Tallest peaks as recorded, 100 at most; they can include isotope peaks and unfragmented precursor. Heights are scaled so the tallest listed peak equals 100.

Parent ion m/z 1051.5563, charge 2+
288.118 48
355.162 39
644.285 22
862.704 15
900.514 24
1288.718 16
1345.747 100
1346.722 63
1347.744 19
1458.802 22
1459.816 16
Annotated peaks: 900.514 y8; 1288.718 y12; 1345.747 y13; 1458.802 y14; 288.118 b3; 644.285 b7; 1459.816 y14 isotope
Peptide: SAEVADAIGTSTVAVNSLLQR (90%)
Modified residues: none | Precursor mass error: -1.6 ppm | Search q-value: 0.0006

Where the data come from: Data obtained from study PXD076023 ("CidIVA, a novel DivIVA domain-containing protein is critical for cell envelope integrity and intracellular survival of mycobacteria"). The sample: organism: Mycobacterium smegmatis; material: cell lysate immunoprecipitate; treatment: anti-FLAG pull-down; time: 12 h growth. Peptides were produced with trypsin as the protease. The peptide ions were fragmented by HCD; the mass spectrometer was orbitrap.